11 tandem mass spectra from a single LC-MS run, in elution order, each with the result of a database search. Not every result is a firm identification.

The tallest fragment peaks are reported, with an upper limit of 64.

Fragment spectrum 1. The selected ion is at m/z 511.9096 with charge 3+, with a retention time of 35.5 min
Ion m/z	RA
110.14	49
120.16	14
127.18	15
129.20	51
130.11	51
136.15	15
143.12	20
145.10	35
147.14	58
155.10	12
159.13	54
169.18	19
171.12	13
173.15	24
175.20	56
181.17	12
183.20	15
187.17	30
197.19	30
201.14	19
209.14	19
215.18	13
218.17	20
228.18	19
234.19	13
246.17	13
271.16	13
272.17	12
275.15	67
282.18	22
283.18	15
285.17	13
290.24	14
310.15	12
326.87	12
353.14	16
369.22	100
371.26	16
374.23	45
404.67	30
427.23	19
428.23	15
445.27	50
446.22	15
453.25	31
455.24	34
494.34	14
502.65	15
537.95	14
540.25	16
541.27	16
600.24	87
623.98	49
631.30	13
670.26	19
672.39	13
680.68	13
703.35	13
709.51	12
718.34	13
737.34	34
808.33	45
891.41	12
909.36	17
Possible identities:
- DGNGDRAESWAVGAK selected as M+1 99%
Molecular formula: C63H97N21O24
Observed mass: 1532.707 Da (M+1 peak)
Order not fixed by the main ion series: G4-D5, R6-E8
Assigned peaks: 129.20 = y1-H2O, 145.10 = a2, 147.14 = y1, 159.13 = Imm-W, 173.15 = b2, 201.14 = y2-NH3, 218.17 = y2, 275.15 = y3, 374.23 = y4, 427.23 = y5-H2O, 445.27 = y5, 446.22 = y5 iso1, 537.95 = y10²⁺, 623.98 = y12²⁺, 631.30 = y6, 709.51 = y14²⁺, 718.34 = y7

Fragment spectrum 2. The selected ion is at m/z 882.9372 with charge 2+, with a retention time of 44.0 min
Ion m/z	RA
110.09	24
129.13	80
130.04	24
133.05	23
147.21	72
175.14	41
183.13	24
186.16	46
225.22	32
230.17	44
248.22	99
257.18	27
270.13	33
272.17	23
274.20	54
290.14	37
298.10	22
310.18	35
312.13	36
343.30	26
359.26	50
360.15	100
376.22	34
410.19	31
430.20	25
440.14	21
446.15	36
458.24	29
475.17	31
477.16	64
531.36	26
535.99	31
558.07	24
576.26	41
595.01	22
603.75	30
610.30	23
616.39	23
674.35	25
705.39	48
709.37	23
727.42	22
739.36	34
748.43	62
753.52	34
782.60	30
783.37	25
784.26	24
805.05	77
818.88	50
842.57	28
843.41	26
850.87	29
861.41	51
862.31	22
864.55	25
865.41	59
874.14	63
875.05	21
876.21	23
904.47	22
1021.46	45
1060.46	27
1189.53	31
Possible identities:
- GVIC[+57.0215]EK[+57.0215]C[+57.0215]GVEVTQTK 70%
- anything else 30%
Observed mass: 1763.860 Da
Assigned peaks: 129.13 = a2, 147.21 = y1, 248.22 = y2, 270.13 = b3, 376.22 = y3, 430.20 = b4, 477.16 = y4, 576.26 = y5, 603.75 = y10²⁺, 705.39 = y6, 727.42 = b6-NH3, 748.43 = y12²⁺, 805.05 = y13²⁺, 861.41 = y8, 862.31 = y8 iso1, 874.14 = prec-H2O²⁺, 904.47 = b7, 1021.46 = y9, 1060.46 = b9, 1189.53 = b10

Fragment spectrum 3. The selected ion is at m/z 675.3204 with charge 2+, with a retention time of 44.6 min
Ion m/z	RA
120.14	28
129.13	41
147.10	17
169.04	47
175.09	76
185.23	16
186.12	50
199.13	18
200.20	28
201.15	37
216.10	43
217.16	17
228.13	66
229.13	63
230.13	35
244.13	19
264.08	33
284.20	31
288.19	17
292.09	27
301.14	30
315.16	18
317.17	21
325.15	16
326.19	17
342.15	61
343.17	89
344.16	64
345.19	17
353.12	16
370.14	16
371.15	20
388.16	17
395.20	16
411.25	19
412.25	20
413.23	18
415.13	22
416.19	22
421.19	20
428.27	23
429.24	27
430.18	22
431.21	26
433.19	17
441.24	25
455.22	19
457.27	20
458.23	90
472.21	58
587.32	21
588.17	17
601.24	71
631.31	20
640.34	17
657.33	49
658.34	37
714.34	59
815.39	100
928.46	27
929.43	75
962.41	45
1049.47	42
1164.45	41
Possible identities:
- GQDSFTIE[+14.0157]PGER 55%
- GQDSFTIEPGE[+14.0157]R 30%
- anything else 15%
The doubt is over which residue is modified.
Observed mass: 1348.626 Da
Assigned peaks, taking the likeliest candidate: 120.14 = Imm-F, 169.04 = b2-NH3, 175.09 = y1, 186.12 = b2, 301.14 = b3, 370.14 = b4-H2O, 371.15 = b4-NH3, 388.16 = b4, 441.24 = y4-NH3, 458.23 = y4, 601.24 = y5, 714.34 = y6, 815.39 = y7, 962.41 = y8, 1049.47 = y9, 1164.45 = y10

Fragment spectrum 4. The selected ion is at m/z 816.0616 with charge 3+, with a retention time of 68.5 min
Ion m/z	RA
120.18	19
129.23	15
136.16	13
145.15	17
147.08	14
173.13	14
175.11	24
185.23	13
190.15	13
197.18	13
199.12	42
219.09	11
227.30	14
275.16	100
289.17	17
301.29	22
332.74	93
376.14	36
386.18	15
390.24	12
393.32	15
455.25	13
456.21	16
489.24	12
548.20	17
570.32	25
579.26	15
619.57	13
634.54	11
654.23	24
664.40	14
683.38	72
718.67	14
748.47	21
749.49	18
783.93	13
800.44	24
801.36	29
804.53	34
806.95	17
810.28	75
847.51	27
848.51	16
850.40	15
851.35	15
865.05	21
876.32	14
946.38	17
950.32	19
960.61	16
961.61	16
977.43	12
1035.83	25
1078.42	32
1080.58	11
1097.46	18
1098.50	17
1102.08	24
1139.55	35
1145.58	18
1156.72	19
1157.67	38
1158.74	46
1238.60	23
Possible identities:
- LLGDRYEYEVITTNDDRW[+31.9898]R 90%
Molecular formula: C106H160N30O37
Species: Salmonella phage
Observed mass: 2445.163 Da
Order not fixed by the main ion series: G3-D4, Y8-E9, I11-N14
Assigned peaks: 136.16 = Imm-Y, 175.11 = y1, 197.18 = y2²⁺, 199.12 = a2, 227.30 = b2, 275.16 = y3²⁺, 332.74 = y4²⁺, 376.14 = y2-NH3, 390.24 = y5²⁺, 393.32 = y2, 570.32 = b9²⁺, 654.23 = y10²⁺, 664.40 = y4, 683.38 = y15³⁺, 800.44 = y12²⁺, 810.28 = prec-H2O³⁺, 847.51 = b7, 848.51 = b7 iso1, 865.05 = y13²⁺, 876.32 = y6-NH3, 946.38 = y14²⁺, 977.43 = y7-NH3, 1078.42 = y8-NH3, 1139.55 = b9, 1238.60 = b10

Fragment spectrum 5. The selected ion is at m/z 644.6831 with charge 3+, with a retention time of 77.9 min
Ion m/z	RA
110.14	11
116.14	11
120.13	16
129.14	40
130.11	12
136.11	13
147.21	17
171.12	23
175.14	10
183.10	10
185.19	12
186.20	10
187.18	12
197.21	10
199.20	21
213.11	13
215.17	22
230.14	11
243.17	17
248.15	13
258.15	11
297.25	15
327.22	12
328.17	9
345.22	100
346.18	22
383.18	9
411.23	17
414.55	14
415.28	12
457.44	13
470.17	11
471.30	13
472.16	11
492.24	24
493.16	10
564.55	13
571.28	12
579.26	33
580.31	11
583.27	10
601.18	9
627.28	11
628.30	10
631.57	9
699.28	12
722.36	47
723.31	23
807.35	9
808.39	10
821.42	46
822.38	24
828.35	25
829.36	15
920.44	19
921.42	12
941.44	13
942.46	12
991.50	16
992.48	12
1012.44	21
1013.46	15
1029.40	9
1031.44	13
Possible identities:
- VKDDLQELAVVE[+14.0157]SFPTK 90%
Molecular formula: C87H142N20O29
Observed mass: 1931.027 Da
Order not fixed by the main ion series: V1-L5
Assigned peaks: 120.13 = Imm-F, 129.14 = y1-H2O, 147.21 = y1, 248.15 = y2, 345.22 = y3, 411.23 = y7²⁺, 471.30 = b8²⁺, 492.24 = y4, 493.16 = y4 iso1, 571.28 = b5, 579.26 = y5, 580.31 = y5 iso1, 699.28 = b6, 722.36 = y6, 723.31 = y6 iso1, 821.42 = y7, 822.38 = y7 iso1, 828.35 = b7, 829.36 = b7 iso1, 920.44 = y8, 921.42 = y8 iso1, 941.44 = b8, 991.50 = y9, 992.48 = y9 iso1, 1012.44 = b9, 1013.46 = b9 iso1

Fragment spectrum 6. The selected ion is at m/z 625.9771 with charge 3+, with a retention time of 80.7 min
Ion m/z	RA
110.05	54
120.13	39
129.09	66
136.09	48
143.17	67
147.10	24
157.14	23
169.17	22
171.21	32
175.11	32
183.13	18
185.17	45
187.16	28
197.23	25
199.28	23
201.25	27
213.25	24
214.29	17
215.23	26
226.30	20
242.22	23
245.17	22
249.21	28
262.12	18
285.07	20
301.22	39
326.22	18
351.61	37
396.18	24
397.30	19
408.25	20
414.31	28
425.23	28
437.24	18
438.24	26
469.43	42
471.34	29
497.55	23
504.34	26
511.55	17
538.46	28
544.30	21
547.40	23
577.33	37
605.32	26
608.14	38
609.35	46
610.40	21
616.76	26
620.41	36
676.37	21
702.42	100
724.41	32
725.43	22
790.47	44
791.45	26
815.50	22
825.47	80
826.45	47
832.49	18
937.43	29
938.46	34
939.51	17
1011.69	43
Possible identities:
- HYLYVNM[+15.9949]ITDALYSR selected as M+1 99%
Molecular formula: C85H127N21O25S
Species: Salmonella phage
Observed mass: 1874.909 Da (M+1 peak)
Order not fixed by the main ion series: H1-Y2
Assigned peaks: 110.05 = Imm-H, 136.09 = Imm-Y, 157.14 = y1-H2O, 175.11 = y1, 213.25 = y3²⁺, 245.17 = y2-NH3, 262.12 = y2, 301.22 = b2, 396.18 = b3-H2O or b6²⁺, 408.25 = y3-NH3, 414.31 = b3, 425.23 = y3, 469.43 = b7²⁺, 538.46 = y4, 577.33 = b4, 609.35 = y5, 610.40 = y5 iso1, 676.37 = b5, 724.41 = y6, 790.47 = b6, 791.45 = b6 iso1, 825.47 = y7, 826.45 = y7 iso1, 937.43 = b7, 938.46 = y8, 939.51 = y8 iso1

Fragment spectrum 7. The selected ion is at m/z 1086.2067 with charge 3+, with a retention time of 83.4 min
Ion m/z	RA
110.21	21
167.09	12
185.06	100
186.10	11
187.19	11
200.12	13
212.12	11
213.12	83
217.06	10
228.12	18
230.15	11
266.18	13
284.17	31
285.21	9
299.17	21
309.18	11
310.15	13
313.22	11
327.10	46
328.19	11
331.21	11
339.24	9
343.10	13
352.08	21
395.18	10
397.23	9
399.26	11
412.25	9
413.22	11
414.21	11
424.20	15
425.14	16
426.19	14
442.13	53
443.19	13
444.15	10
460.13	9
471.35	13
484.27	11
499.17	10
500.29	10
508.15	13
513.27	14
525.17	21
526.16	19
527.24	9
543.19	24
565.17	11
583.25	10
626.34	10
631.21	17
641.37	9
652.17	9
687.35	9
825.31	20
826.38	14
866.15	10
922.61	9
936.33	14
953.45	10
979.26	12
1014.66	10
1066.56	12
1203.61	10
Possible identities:
- [+26.0157]-DANDTGSTDVQVALLTAQINHLQGHFAEHK 90%
Observed mass: 3255.598 Da
Order not fixed by the main ion series: D1-A2, G6-S7, T8-V12, T16-N20, G24-H25, H29-K30
Assigned peaks: 185.06 = a2, 213.12 = b2, 266.18 = y2-H2O, 284.17 = y2, 299.17 = a3, 327.10 = b3, 395.18 = y3-H2O, 413.22 = y3, 425.14 = b4-NH3, 442.13 = b4, 443.19 = b4 iso1, 484.27 = y4, 525.17 = b5-H2O, 543.19 = b5, 631.21 = y5, 687.35 = b7, 825.31 = y7, 826.38 = y7 iso1, 866.15 = y15²⁺, 922.61 = y16²⁺, 953.45 = y8, 979.26 = y17²⁺, 1014.66 = y18²⁺, 1066.56 = y9, 1203.61 = y10

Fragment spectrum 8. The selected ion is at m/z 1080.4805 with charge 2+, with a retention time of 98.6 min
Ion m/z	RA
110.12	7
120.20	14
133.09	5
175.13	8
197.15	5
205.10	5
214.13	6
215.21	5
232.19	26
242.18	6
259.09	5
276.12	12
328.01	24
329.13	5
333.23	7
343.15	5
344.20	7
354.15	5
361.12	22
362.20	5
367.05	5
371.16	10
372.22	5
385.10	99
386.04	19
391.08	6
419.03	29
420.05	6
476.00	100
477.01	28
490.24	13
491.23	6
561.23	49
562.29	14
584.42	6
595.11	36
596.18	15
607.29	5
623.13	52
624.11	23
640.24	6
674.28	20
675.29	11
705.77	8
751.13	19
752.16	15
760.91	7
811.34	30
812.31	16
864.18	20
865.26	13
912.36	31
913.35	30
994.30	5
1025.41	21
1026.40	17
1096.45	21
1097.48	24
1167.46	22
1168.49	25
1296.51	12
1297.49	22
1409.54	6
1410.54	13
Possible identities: none found
Observed mass: 2158.946 Da

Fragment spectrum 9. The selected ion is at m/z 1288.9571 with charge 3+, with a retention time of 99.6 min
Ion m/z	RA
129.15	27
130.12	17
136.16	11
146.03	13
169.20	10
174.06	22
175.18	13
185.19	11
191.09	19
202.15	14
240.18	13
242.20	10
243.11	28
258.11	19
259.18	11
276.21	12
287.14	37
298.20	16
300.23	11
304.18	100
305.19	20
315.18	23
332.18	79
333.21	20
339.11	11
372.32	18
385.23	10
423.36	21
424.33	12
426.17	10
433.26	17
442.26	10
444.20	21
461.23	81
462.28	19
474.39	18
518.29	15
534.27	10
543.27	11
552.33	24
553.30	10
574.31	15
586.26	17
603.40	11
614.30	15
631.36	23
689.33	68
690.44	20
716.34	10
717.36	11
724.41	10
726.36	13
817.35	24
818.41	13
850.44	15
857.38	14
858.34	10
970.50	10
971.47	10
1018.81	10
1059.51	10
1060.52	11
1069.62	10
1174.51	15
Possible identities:
- W[+31.9898]LELGLTDEEKQNQLEQLAEQYDELKHEFEK 40%
- anything else 60%
Observed mass: 3863.849 Da
Assigned peaks: 129.15 = y1-H2O, 136.16 = Imm-Y, 191.09 = a1, 276.21 = y2, 304.18 = a2, 332.18 = b2, 423.36 = y3 or b7²⁺, 433.26 = a3, 461.23 = b3, 462.28 = b3 iso1, 534.27 = y4-H2O, 552.33 = y4, 553.30 = y4 iso1, 574.31 = b4, 631.36 = b5, 689.33 = y5, 690.44 = y5 iso1, 717.36 = y17³⁺, 726.36 = b6-H2O, 817.35 = y6, 818.41 = y6 iso1, 1018.81 = y16²⁺, 1059.51 = y8, 1174.51 = y9

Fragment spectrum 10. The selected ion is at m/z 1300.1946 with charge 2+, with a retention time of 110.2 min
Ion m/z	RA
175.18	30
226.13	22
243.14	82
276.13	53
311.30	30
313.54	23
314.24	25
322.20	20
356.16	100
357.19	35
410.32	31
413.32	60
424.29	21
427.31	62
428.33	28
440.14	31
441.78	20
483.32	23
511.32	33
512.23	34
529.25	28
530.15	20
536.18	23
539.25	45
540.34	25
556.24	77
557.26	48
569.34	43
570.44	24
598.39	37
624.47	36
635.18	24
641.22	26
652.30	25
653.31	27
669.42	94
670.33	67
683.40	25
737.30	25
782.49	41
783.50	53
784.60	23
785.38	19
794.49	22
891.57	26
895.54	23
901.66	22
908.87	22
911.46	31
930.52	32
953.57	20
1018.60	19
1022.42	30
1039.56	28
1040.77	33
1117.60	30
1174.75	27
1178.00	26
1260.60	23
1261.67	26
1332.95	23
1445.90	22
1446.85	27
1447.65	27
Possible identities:
- NQLAELIEQINASGYGLTLGVHTR selected as M+2 99%
Molecular formula: C113H185N33O37
Observed mass: 2598.375 Da (M+2 peak)
Order not fixed by the main ion series: N1-Q2, N11-A12, S13-Y15, G16-L17, T18-L19
Assigned peaks: 175.18 = y1, 226.13 = b2-NH3, 243.14 = b2, 276.13 = y2, 356.16 = b3, 357.19 = b3 iso1, 410.32 = b4-NH3, 413.32 = y3, 427.31 = b4, 512.23 = y4, 539.25 = b5-NH3, 556.24 = b5, 569.34 = y5, 652.30 = b6-NH3, 669.42 = b6, 782.49 = b7, 783.50 = y7, 784.60 = y7 iso1, 908.87 = y17²⁺, 911.46 = b8, 953.57 = y9, 1039.56 = b9, 1260.60 = y12, 1445.90 = y14

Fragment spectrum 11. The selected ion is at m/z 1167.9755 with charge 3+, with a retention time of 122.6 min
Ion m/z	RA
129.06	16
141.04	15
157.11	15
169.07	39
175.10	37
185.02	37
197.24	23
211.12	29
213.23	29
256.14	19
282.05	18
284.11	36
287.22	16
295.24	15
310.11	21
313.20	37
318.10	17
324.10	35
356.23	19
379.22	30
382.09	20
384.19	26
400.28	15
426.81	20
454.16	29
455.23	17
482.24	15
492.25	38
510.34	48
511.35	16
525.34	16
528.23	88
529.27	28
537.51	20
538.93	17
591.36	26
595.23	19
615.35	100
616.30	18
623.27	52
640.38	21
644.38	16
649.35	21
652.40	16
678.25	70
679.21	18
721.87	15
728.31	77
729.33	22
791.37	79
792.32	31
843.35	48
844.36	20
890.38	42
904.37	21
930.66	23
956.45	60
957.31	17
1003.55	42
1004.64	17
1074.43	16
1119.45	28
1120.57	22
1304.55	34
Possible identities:
- VIPAPLLGEIPWLGVSPSQAATGQYLDLSPLE[+14.0157]R 40%
- anything else 60%
Observed mass: 3500.905 Da
Assigned peaks: 157.11 = y1-H2O, 175.10 = y1, 185.02 = a2, 282.05 = a3, 310.11 = b3, 318.10 = y2, 528.23 = y4, 529.27 = y4 iso1, 591.36 = b6, 615.35 = y5, 616.30 = y5 iso1, 728.31 = y6, 729.33 = y6 iso1, 843.35 = y7, 844.36 = y7 iso1, 890.38 = b9, 930.66 = y17²⁺, 956.45 = y8, 957.31 = y8 iso1, 1003.55 = b10, 1004.64 = b10 iso1, 1119.45 = y9, 1120.57 = y9 iso1, 1304.55 = y11

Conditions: The specimen is from Salmonella phage SPN3US. The study asks whether mass spectrometry can characterise the proteome of the giant Salmonella phage SPN3US during liquid infection of Salmonella Typhimurium. Cultures were infected with phage or mock-infected with buffer and sampled at several time points after infection. Whole-cell proteins were separated by SDS-PAGE and each lane was cut into slices for LC-MS/MS. Sample conditions: material: cells; medium: M9CA medium with glucose. The protease used was trypsin. The mass spectrometer was Orbitrap Fusion Lumos. Fragment masses are of low resolution, good to about 0.5 m/z.